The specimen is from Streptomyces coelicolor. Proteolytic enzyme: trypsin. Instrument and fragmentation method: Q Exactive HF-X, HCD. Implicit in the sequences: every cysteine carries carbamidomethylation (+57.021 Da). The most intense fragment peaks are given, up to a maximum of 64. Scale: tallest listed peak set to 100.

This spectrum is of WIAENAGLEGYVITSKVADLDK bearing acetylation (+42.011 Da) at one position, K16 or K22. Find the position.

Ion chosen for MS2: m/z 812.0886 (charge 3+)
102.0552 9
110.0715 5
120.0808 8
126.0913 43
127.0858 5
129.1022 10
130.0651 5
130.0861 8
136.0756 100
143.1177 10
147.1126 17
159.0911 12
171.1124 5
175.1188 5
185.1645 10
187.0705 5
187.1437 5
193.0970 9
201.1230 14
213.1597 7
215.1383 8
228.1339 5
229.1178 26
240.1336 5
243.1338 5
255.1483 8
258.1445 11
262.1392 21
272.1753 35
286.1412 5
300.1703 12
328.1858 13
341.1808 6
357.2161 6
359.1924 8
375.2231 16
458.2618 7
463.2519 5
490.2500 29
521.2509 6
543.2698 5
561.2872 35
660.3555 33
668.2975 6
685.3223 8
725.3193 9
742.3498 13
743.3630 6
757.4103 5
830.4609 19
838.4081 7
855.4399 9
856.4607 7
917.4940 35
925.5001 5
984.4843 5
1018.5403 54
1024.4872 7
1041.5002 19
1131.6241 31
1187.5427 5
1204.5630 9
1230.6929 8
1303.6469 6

Answer: K16 (WIAENAGLEGYVITSK[+42.0106]VADLDK). The site that agrees with y4 at 490.2500, y5 at 561.2872 and y6 at 660.3555 is K16 and not K22.

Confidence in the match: high, 99%
Fragment ions:
* 147.1126 = y1
* 262.1392 = y2
* 375.2231 = y3
* 490.2500 = y4
* 561.2872 = y5
* 660.3555 = y6
* 830.4609 = y7
* 917.4940 = y8
* 1018.5403 = y9
* 1131.6241 = y10
* 1230.6929 = y11
* 300.1703 = b2
* 742.3498 = b7
* 855.4399 = b8
* 984.4843 = b9
* 1041.5002 = b10
* 1204.5630 = b11
* 129.1022 = y1-H2O
* 130.0861 = y1-NH3
* 357.2161 = y3-H2O
* 668.2975 = b6-NH3
* 725.3193 = b7-NH3
* 838.4081 = b8-NH3
* 1187.5427 = b11-NH3
* 272.1753 = a2
* 171.1124 = internal GL
* 185.1645 = internal VI-CO
* 187.0705 = internal EG
* 187.1437 = internal IT-CO
* 201.1230 = internal DL-CO
* 213.1597 = internal VI
* 215.1383 = internal IT
* 229.1178 = internal DL
* 240.1336 = internal SK[+42.0106]-H2O
* 243.1338 = internal LE
* 258.1445 = internal SK[+42.0106]
* 286.1412 = internal VAD
* 341.1808 = internal TSK[+42.0106]-H2O
* 359.1924 = internal TSK[+42.0106]
* 458.2618 = internal TSK[+42.0106]V
* 102.0552 = imm(E)
* 126.0913 = imm(K(ac)-NH3)
* 136.0756 = imm(Y)
* 143.1177 = imm(K(ac))
* 159.0911 = imm(W)